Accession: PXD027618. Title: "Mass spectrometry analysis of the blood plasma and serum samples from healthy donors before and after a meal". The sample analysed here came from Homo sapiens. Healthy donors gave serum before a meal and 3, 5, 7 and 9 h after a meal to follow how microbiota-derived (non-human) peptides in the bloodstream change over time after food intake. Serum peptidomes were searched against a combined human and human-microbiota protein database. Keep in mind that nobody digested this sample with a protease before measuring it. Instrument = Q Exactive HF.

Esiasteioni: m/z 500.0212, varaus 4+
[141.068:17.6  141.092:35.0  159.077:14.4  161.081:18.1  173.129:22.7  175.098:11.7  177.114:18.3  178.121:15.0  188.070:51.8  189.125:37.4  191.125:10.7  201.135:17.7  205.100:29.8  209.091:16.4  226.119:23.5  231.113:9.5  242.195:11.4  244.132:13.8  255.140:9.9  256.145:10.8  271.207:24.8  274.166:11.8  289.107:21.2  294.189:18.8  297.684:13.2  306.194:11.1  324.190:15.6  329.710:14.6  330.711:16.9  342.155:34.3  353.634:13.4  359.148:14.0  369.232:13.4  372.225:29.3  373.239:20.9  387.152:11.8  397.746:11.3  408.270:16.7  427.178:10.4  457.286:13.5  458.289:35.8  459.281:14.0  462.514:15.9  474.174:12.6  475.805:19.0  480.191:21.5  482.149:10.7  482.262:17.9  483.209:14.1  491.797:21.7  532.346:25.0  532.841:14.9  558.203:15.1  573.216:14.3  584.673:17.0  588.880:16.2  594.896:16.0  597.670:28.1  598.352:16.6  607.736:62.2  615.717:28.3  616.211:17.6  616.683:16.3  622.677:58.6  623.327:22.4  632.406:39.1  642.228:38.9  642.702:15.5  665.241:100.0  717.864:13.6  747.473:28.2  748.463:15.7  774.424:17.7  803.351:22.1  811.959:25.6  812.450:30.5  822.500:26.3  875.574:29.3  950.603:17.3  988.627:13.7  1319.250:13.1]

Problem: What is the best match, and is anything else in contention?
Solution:
#1 MDKDDESLIKYKKTLLG (confident, 99%)

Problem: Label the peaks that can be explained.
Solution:
y_2: 189.13
y_7: 822.50
y_8: 950.60
y_8^2: 475.81
y_9^2: 532.35
y_10^2: 588.88
y_11^2: 632.41
y_14^2: 811.96
y_16^3: 622.68